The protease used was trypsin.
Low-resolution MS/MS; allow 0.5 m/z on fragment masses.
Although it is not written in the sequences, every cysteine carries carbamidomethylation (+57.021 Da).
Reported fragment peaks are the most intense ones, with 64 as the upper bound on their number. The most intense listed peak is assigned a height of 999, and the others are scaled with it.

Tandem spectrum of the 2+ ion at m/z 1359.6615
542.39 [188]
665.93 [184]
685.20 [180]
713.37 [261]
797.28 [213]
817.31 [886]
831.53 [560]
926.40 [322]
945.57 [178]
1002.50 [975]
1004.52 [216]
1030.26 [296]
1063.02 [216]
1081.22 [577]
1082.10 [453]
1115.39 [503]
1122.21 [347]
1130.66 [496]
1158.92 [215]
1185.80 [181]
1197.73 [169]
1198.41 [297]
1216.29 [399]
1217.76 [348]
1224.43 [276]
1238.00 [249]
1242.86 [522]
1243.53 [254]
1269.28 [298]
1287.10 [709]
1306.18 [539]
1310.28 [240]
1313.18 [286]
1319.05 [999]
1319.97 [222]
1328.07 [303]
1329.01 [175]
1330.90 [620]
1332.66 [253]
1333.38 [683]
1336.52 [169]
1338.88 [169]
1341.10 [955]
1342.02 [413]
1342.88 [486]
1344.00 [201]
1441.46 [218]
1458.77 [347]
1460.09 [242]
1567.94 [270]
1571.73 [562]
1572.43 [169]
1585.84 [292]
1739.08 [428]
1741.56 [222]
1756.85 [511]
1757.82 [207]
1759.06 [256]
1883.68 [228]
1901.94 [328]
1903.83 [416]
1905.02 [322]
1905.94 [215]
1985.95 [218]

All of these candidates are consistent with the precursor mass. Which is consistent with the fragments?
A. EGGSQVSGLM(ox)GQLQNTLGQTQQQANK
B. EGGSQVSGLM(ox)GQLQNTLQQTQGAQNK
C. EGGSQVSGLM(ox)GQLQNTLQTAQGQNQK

A

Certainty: high, 99%
Marked peaks:
* 685.20 = b8-NH3
* 797.28 = b9-H2O
* 817.31 = y7
* 945.57 = y8
* 1002.50 = y9
* 1081.22 = y20²⁺
* 1115.39 = y10
* 1130.66 = y21²⁺
* 1198.41 = y11-H2O
* 1216.29 = y11
* 1238.00 = y23²⁺
* 1243.53 = b13-NH3
* 1330.90 = y12
* 1458.77 = y13
* 1571.73 = y14
* 1585.84 = b16-H2O
* 1756.85 = y16
* 1757.82 = y16 iso1
* 1901.94 = b19
* 1903.83 = y17
* 1905.02 = y17 iso1
* 1985.95 = b20-NH3